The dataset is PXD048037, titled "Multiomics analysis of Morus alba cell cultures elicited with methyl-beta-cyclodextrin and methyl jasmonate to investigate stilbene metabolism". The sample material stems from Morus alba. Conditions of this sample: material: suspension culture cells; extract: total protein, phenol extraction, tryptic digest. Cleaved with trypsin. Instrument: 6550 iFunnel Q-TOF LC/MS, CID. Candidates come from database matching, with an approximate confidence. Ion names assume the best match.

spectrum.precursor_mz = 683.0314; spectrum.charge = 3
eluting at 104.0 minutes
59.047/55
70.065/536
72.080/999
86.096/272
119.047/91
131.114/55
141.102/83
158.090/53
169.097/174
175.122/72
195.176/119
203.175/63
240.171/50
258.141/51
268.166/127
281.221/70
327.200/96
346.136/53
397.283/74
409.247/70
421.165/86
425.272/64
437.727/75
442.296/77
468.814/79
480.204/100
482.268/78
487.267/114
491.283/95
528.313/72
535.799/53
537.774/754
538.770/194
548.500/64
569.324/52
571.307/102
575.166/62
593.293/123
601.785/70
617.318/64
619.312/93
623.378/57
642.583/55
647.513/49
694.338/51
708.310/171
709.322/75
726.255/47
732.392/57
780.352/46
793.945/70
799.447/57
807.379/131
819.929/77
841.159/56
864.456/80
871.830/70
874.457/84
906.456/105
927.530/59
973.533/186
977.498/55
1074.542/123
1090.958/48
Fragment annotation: 175.122 -> y1, 480.204 -> y4, 593.293 -> y5, 708.310 -> y6, 807.379 -> y7, 906.456 -> y8, 977.498 -> y9, 1074.542 -> y10, 537.774 -> y10^2, 569.324 -> b5, 874.457 -> b8, 973.533 -> b9, 158.090 -> y1-17, 799.447 -> b7-18, 141.102 -> int. PA-28, 169.097 -> int. PA, 268.166 -> int. VPA, 70.065 -> Imm-P, 72.080 -> Imm-V, 86.096 -> Imm-L/I
Peptide: VLLQDFTGVPAVVDLACMR
Estimated confidence: almost certain, 99%
Modified residues: none
Formula: C91H151N23O26S2
Calculated mass: 2046.0642 Da
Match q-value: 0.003
Precursor neutral mass: 2046.072 Da